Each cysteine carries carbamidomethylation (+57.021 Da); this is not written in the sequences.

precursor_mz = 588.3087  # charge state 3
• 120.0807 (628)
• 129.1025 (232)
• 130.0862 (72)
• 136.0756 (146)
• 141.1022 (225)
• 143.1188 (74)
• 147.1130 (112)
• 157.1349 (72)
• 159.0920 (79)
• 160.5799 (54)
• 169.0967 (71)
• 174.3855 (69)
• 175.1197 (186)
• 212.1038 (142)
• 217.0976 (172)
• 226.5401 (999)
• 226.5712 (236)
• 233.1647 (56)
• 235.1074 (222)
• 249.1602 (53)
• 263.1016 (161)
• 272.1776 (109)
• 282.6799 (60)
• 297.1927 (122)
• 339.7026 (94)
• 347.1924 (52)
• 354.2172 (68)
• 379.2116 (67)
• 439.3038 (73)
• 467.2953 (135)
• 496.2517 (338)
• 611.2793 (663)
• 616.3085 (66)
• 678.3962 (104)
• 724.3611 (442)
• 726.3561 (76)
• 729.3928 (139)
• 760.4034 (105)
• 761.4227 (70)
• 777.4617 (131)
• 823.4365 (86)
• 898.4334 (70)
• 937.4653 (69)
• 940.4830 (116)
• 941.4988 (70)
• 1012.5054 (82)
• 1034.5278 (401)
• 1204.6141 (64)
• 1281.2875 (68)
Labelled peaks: 175.1197 -> y1 +R; 496.2517 -> y4 +SYA; 611.2793 -> y5 +D; 724.3611 -> y6 +I; 823.4365 -> y7 +V; 937.4653 -> y8 +N; 1034.5278 -> y9 +P; 1204.6141 -> y11 +GI; 263.1016 -> b2 +FD; 616.3085 -> b6; 729.3928 -> b7 +I; 940.4830 -> b9 +PN; 235.1074 -> a2; 141.1022 -> internal PA-CO; 169.0967 -> internal PA; 212.1038 -> internal PN; 297.1927 -> internal PAK; 467.2953 -> internal PAKGI; 120.0807 -> imm F; 136.0756 -> imm Y
Best hit: FDPAKGIPNVIDSYAR
Est. probability: 0.99
PTMs: none
Chemical formula: C80H123N21O24
Monoisotopic mass: 1761.9050 Da
Error: -0.4 ppm
Matched intensity: 55%
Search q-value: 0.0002
From protein: Uncharacterized protein (FOMPIDRAFT_161733, S8FP49)
Precursor neutral mass: 1761.904 Da
Order not shown by the fragments: F1-D2, P3-K5, S13-A15

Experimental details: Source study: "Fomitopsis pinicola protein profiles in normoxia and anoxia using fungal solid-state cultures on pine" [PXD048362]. Sample from Fomitopsis pinicola. The digest was prepared with trypsin. The mass spectrometer was Orbitrap Exploris 480.